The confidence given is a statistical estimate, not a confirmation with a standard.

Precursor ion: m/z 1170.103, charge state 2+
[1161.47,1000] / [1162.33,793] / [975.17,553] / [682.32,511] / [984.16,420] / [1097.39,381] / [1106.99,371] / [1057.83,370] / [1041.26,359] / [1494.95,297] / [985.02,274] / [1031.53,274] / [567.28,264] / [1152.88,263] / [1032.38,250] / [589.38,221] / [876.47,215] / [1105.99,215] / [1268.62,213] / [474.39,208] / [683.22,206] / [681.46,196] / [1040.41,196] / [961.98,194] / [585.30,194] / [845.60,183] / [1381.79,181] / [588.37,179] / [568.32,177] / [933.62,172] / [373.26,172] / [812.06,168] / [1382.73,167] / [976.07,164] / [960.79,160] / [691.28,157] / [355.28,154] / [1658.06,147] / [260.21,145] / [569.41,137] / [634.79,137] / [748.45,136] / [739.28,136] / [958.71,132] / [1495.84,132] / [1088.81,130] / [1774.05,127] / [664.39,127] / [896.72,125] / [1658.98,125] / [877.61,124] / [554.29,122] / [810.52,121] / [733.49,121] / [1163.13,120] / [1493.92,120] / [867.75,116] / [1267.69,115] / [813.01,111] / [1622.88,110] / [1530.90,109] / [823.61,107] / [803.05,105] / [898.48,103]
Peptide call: KPFGHN(deam)QSQQDILQENTILK (35%); else KPFGHNQSQ(deam)QDILQENTILK (30%); else KPFGHNQSQQ(deam)DILQENTILK (25%); else KPFGHNQ(deam)SQQDILQENTILK (10%)
Fragment annotation for the first candidate:
[1161.47,1000] (p-H2O 2+) / [1162.33,793] (none) / [975.17,553] (y17-H2O 2+ or b17-H2O 2+) / [682.32,511] (b6) / [984.16,420] (y17 2+ or b17 2+) / [1097.39,381] (b19 2+ or y19-H2O 2+) / [1106.99,371] (none) / [1057.83,370] (y18 2+) / [1041.26,359] (none) / [1494.95,297] (none) / [985.02,274] (none) / [1031.53,274] (none) / [567.28,264] (b5) / [1152.88,263] (none) / [1032.38,250] (none) / [589.38,221] (none) / [876.47,215] (b15 2+) / [1105.99,215] (none) / [1268.62,213] (b11) / [474.39,208] (y4) / [683.22,206] (b6 13C) / [681.46,196] (none) / [1040.41,196] (none) / [961.98,194] (none) / [585.30,194] (none) / [845.60,183] (y7) / [1381.79,181] (b12) / [588.37,179] (y5) / [568.32,177] (none) / [933.62,172] (b16 2+) / [373.26,172] (b3 or y3) / [812.06,168] (b14 2+) / [1382.73,167] (b12 13C) / [976.07,164] (none) / [960.79,160] (none) / [691.28,157] (none) / [355.28,154] (b3-H2O or y3-H2O) / [1658.06,147] (y14) / [260.21,145] (y2) / [569.41,137] (none) / [634.79,137] (b11 2+) / [748.45,136] (none) / [739.28,136] (none) / [958.71,132] (y8) / [1495.84,132] (none) / [1088.81,130] (none) / [1774.05,127] (none) / [664.39,127] (b6-H2O) / [896.72,125] (none) / [1658.98,125] (y14 13C) / [877.61,124] (none) / [554.29,122] (none) / [810.52,121] (b7) / [733.49,121] (none) / [1163.13,120] (none) / [1493.92,120] (none) / [867.75,116] (none) / [1267.69,115] (none) / [813.01,111] (none) / [1622.88,110] (b14) / [1530.90,109] (none) / [823.61,107] (none) / [803.05,105] (none) / [898.48,103] (none)

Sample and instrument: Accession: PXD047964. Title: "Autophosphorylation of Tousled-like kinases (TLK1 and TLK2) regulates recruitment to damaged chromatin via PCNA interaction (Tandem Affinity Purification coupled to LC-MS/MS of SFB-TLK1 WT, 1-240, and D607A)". Source species: Homo sapiens. Sample conditions: strain: HEK293T; material: cells; treatment: tandem affinity purification with SFB-TLK1 bait; extract: streptavidin and S-protein affinity purified complexes. Peptides were produced with trypsin as the protease. Instrument | Orbitrap Fusion Lumos. MS2 resolution: low (0.5 m/z tolerance).